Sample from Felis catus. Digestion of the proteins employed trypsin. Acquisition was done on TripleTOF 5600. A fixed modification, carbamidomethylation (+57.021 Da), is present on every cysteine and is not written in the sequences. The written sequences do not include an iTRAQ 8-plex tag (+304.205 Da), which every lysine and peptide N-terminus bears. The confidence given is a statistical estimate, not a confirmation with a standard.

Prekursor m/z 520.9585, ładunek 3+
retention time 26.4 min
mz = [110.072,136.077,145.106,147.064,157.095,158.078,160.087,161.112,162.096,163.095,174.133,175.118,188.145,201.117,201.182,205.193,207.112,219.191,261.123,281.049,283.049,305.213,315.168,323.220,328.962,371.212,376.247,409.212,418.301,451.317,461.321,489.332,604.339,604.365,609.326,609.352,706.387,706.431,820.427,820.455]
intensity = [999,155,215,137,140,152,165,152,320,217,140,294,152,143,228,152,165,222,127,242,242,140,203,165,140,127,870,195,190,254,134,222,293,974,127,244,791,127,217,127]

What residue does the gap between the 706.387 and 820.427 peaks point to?
The gap comes to 114.040. The residue that fits is asparagine (N), residue mass 114.043.

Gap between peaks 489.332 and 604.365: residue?
The gap is 115.033, which matches aspartate (D), residue mass 115.027.

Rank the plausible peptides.
AIDHNPSLSFR (confidence 0.90)

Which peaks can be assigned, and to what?
imm(H): 110.072
y1+: 175.118
whole tag: 305.213
b4++: 371.212
b1+: 376.247
y3+: 409.212
b2+: 489.332
b3+: 604.365
y5+: 609.326
y6+: 706.387
y7+: 820.427

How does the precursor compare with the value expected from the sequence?
Error in ppm: +11.1 (calculated m/z 520.9527).

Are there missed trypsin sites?
It has none.